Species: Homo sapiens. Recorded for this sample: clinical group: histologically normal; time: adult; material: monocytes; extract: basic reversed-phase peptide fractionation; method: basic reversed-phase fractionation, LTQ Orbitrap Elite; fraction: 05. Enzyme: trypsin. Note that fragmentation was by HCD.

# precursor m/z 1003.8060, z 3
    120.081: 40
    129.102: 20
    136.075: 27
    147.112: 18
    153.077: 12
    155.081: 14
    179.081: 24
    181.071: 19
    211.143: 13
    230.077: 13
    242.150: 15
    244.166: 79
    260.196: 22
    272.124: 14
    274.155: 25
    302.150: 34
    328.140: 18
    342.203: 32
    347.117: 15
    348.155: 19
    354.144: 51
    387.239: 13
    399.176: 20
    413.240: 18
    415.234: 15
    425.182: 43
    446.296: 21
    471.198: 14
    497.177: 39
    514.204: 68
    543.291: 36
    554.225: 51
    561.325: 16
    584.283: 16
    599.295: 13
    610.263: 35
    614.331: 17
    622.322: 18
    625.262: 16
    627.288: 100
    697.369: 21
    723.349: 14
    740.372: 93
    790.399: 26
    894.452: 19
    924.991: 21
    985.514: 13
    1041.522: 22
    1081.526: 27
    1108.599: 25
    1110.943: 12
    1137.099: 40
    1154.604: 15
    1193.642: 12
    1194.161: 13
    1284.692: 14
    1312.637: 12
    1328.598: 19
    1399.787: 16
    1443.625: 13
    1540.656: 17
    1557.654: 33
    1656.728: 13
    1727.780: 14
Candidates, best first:
1. [Carbamyl]-HFADLLPGFLQAVNDSC[Carbamidomethyl]YQNDDSVLK (0.99)
Precursor mass error: -0.4 ppm | Protein match: Importin-5 (IPO5, O00410) | Location: 213-238 | Organism: Homo sapiens
Annotation:
    120.081: 40 = imm F
    129.102: 20 = y_1-H2O+
    136.075: 27 = imm Y
    147.112: 18 = y_1+
    153.077: 12 = a_1+
    155.081: 14 = int PG
    179.081: 24 = unassigned
    181.071: 19 = b_1+
    211.143: 13 = int LP
    230.077: 13 = int ND
    242.150: 15 = int LQ
    244.166: 79 = unassigned
    260.196: 22 = y_2+
    272.124: 14 = unassigned
    274.155: 25 = unassigned
    302.150: 34 = int PGF
    328.140: 18 = b_2+
    342.203: 32 = int DLL
    347.117: 15 = unassigned
    348.155: 19 = unassigned
    354.144: 51 = unassigned
    387.239: 13 = unassigned
    399.176: 20 = b_3+
    413.240: 18 = int ADLL
    415.234: 15 = int LPGF
    425.182: 43 = unassigned
    446.296: 21 = y_4+
    471.198: 14 = unassigned
    497.177: 39 = unassigned
    514.204: 68 = b_4+
    543.291: 36 = int PGFLQ
    554.225: 51 = unassigned
    561.325: 16 = y_5+
    584.283: 16 = unassigned
    599.295: 13 = a_5+
    610.263: 35 = unassigned
    614.331: 17 = int PGFLQA
    622.322: 18 = unassigned
    625.262: 16 = unassigned
    627.288: 100 = b_5+
    697.369: 21 = unassigned
    723.349: 14 = unassigned
    740.372: 93 = b_6+
    790.399: 26 = y_7+
    894.452: 19 = b_8+
    924.991: 21 = unassigned
    985.514: 13 = unassigned
    1041.522: 22 = b_9+
    1081.526: 27 = y_9+
    1108.599: 25 = unassigned
    1110.943: 12 = unassigned
    1137.099: 40 = unassigned
    1154.604: 15 = b_10+
    1193.642: 12 = unassigned
    1194.161: 13 = unassigned
    1284.692: 14 = unassigned
    1312.637: 12 = unassigned
    1328.598: 19 = y_11+
    1399.787: 16 = unassigned
    1443.625: 13 = y_12+
    1540.656: 17 = unassigned
    1557.654: 33 = y_13+
    1656.728: 13 = y_14+
    1727.780: 14 = y_15+